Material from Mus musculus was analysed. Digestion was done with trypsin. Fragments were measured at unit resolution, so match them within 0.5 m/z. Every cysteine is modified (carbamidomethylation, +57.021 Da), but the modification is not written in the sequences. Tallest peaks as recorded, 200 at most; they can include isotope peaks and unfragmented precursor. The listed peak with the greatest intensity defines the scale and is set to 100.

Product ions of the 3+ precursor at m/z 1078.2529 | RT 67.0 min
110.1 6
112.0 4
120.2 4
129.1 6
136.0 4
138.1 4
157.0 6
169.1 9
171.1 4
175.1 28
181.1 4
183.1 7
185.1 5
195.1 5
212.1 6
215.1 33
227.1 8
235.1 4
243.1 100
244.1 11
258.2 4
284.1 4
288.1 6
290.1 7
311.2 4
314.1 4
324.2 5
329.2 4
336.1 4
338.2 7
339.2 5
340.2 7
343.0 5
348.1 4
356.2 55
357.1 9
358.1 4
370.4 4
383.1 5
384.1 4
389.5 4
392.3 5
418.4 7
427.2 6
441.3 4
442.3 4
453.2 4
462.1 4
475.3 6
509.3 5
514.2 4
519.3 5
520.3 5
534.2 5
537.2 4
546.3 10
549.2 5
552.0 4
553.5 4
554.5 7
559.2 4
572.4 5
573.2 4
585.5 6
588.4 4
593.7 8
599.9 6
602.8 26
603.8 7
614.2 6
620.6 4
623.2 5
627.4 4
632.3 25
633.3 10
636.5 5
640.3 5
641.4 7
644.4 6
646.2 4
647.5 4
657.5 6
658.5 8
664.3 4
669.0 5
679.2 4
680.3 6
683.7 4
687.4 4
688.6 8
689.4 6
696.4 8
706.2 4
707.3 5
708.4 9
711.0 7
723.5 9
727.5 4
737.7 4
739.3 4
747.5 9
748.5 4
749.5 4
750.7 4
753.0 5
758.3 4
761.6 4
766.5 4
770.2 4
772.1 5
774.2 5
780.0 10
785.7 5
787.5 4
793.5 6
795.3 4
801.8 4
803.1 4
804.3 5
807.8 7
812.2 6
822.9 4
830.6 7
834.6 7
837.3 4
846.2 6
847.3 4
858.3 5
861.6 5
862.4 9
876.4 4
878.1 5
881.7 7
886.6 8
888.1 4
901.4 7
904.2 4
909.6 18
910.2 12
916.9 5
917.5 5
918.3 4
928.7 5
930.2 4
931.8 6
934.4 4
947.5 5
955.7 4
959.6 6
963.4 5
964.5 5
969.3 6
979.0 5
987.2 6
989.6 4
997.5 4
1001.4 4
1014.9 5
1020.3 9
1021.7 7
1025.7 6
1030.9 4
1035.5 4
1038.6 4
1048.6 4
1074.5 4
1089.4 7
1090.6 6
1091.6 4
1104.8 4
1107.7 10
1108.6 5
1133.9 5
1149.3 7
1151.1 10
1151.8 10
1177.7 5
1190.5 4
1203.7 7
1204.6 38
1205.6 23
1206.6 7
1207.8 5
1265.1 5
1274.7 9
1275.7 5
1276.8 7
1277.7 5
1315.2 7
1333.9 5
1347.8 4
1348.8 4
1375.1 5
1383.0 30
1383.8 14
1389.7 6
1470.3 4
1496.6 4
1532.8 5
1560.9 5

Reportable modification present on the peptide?
No, nothing to report.

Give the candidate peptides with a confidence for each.
LELLPDTLLRPSPLLATGQPSGSEDLTKDR
Confidence: confident

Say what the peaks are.
b2 at 243.1, b3 at 356.2, y11 at 1204.6, a2 at 215.1, y26++ at 1383.0, y1 at 175.1, y11++ at 602.8, y5 at 632.3, y11 isotope at 1205.6, y5 isotope at 633.3, b14++ or y22+++ at 780.0, b29+++ or y9 at 1020.3, b3 isotope at 357.1, y6 at 747.5, b13++ at 723.5, y2 at 290.1, y13 at 1389.7, y8 at 963.4, y4 at 519.3, y7 at 876.4, y6 isotope at 748.5

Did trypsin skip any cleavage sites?
1 in total, after K28.

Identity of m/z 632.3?
The peak at m/z 632.3 belongs to y5, i.e. the last 5 residues (LTKDR), charge 1+.

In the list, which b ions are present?
b2, b3 and b13.

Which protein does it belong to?
Nuclear receptor corepressor 2 (Ncor2, Q9WU42), residues 110 to 139.